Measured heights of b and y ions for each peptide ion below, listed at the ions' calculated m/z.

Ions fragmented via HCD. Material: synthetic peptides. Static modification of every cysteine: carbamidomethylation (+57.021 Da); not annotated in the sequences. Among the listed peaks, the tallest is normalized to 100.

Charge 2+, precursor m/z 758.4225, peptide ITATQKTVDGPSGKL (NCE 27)
215.139  21 "b2+"
260.197  13 "y2+"
286.176  4 "b3+"
317.218  15 "y3+"
387.224  12 "b4+"
404.250  8 "y4+"
501.303  11 "y5+"
515.282  12 "b5+"
556.801  4 "b11++"
558.325  100 "y6+"
565.314  3 "y11++"
600.317  1 "b12++"
615.838  27 "y12++"
628.828  1 "b13++"
643.377  11 "b6+"
651.357  55 "y13++"
673.352  28 "y7+"
692.875  31 "b14++"
701.880  76 "y14++"
744.425  16 "b7+"
772.420  13 "y8+"
843.493  13 "b8+"
873.468  36 "y9+"
958.520  65 "b9+"
1001.563  30 "y10+"
1015.542  6 "b10+"
1112.595  5 "b11+"
1129.621  14 "y11+"
1199.627  8 "b12+"
1230.669  12 "y12+"
1256.648  9 "b13+"
1301.706  15 "y13+"
1402.754  2 "y14+"

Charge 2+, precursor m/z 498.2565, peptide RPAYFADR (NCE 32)
175.119  100 "y1+"
254.161  4 "b2+"
290.146  2 "y2+"
325.198  3 "b3+"
353.687  1 "b6++"
361.183  2 "y3+"
411.201  1 "b7++"
420.206  19 "y7++"
488.262  11 "b4+"
508.251  5 "y4+"
635.330  11 "b5+"
671.315  10 "y5+"
706.367  15 "b6+"
742.352  14 "y6+"
821.394  72 "b7+"
839.405  78 "y7+"

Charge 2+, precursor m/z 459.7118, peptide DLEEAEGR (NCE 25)
175.119  2 "y1+"
216.614  2 "y4++"
229.118  50 "b2+"
232.140  18 "y2+"
345.656  4 "y6++"
358.161  13 "b3+"
361.183  13 "y3+"
402.198  4 "y7++"
432.220  35 "y4+"
487.203  5 "b4+"
558.241  2 "b5+"
561.263  62 "y5+"
687.283  1 "b6+"
690.305  100 "y6+"

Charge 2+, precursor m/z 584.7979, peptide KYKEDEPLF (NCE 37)
166.086  90 "y1+"
279.170  25 "y2+"
292.166  34 "b2+"
332.669  11 "b5++"
376.223  22 "y3+"
397.190  8 "b6++"
420.261  10 "b3+"
445.716  74 "b7++"
549.303  8 "b4+"
664.330  40 "b5+"
793.373  100 "b6+"
877.430  7 "y7+"
890.425  12 "b7+"
1003.509  24 "b8+"
1040.494  5 "y8+"

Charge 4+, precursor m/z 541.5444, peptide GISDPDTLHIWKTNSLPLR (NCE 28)
171.113  12 "b2+"
175.119  3 "y1+"
193.132  1 "y3++"
258.145  1 "b3+"
385.256  8 "y3+"
455.598  1 "y11+++"
464.782  1 "y8++"
498.340  1 "y4+"
526.975  1 "y13+++"
557.822  3 "y9++"
565.318  1 "y14+++"
585.372  5 "y5+"
597.669  100 "y15+++"
614.364  5 "y10++"
636.011  11 "y16+++"
665.022  36 "y17+++"
682.893  11 "y11++"
699.415  5 "y6+"
739.436  4 "y12++"
789.959  6 "y13++"
800.462  6 "y7+"
847.473  6 "y14++"
895.999  28 "y15++"
1114.637  3 "y9+"

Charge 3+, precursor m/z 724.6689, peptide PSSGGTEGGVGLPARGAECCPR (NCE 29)
175.119  7 "y1+"
185.092  36 "b2+"
272.124  23 "b3+"
272.172  10 "y2+"
329.146  12 "b4+"
487.215  6 "b6+"
587.266  27 "y10++"
616.257  11 "b7+"
672.319  31 "y12++"
721.853  7 "y13++"
750.364  15 "y14++"
778.875  54 "y15++"
843.396  39 "y16++"
893.920  15 "y17++"
922.431  37 "y18++"
950.941  42 "y19++"
994.457  100 "y20++"
1037.973  85 "y21++"

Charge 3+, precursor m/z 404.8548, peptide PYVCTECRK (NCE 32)
147.113  5 "y1+"
232.126  6 "y3++"
261.123  34 "b2+"
296.647  1 "y4++"
303.214  5 "y2+"
347.171  6 "y5++"
360.192  14 "b3+"
427.186  65 "y6++"
463.245  47 "y3+"
476.721  36 "y7++"
520.222  6 "b4+"
558.252  23 "y8++"
592.287  32 "y4+"
693.335  60 "y5+"
853.365  100 "y6+"
952.434  12 "y7+"

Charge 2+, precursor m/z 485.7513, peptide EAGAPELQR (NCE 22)
175.119  3 "y1+"
201.087  5 "b2+"
258.108  6 "b3+"
303.178  4 "y2+"
321.682  42 "y5++"
329.146  10 "b4+"
357.201  2 "y6++"
385.711  2 "y7++"
416.262  5 "y3+"
421.230  2 "y8++"
545.304  3 "y4+"
642.357  100 "y5+"
713.394  2 "y6+"
770.416  14 "y7+"
841.453  1 "y8+"

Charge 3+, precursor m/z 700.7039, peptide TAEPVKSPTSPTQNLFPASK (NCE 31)
147.113  7 "y1+"
173.092  75 "b2+"
201.621  1 "y4++"
234.145  18 "y2+"
302.135  21 "b3+"
305.182  5 "y3+"
399.187  2 "b4+"
402.235  100 "y4+"
452.748  1 "y8++"
456.245  2 "b9++"
498.256  5 "b5+"
499.761  2 "b10++"
503.272  4 "y9++"
549.303  36 "y5+"
551.798  26 "y10++"
595.314  4 "y11++"
626.351  5 "b6+"
662.387  15 "y6+"
694.364  3 "y13++"
713.383  9 "b7+"
719.862  3 "b14++"
737.880  2 "y14++"
776.430  27 "y7+"
801.928  6 "y15++"
810.436  1 "b8+"
851.462  2 "y16++"
898.465  1 "b17++"
899.989  17 "y17++"
904.489  11 "y8+"
911.483  6 "b9+"
964.510  3 "y18++"
998.515  13 "b10+"
1005.536  14 "y9+"
1095.568  1 "b11+"
1102.589  13 "y10+"
1189.621  4 "y11+"
1196.616  3 "b12+"
1387.722  10 "y13+"
1474.754  5 "y14+"

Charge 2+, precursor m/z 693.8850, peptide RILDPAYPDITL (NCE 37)
132.102  6 "y1+"
233.150  26 "y2+"
270.192  1 "b2+"
333.700  1 "b6++"
346.234  1 "y3+"
383.277  3 "b3+"
415.232  1 "b7++"
498.303  100 "b4+"
558.313  6 "y5+"
595.356  2 "b5+"
628.338  1 "b11++"
666.393  33 "b6+"
721.377  1 "y6+"
829.457  49 "b7+"
1041.536  50 "b9+"
1154.620  3 "b10+"
1255.668  1 "b11+"

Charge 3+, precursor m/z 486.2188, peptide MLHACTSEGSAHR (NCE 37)
156.593  9 "y2++"
175.119  49 "y1+"
192.111  7 "y3++"
235.627  13 "y4++"
264.138  12 "y5++"
312.178  23 "y2+"
382.191  34 "b3+"
383.215  24 "y3+"
453.228  18 "b4+"
470.247  28 "y4+"
527.268  100 "y5+"
606.762  2 "y11++"
613.258  11 "b5+"
656.311  37 "y6+"
714.306  4 "b6+"
743.343  18 "y7+"
844.391  10 "y8+"
987.402  3 "b9+"
1004.421  6 "y9+"
1075.458  7 "y10+"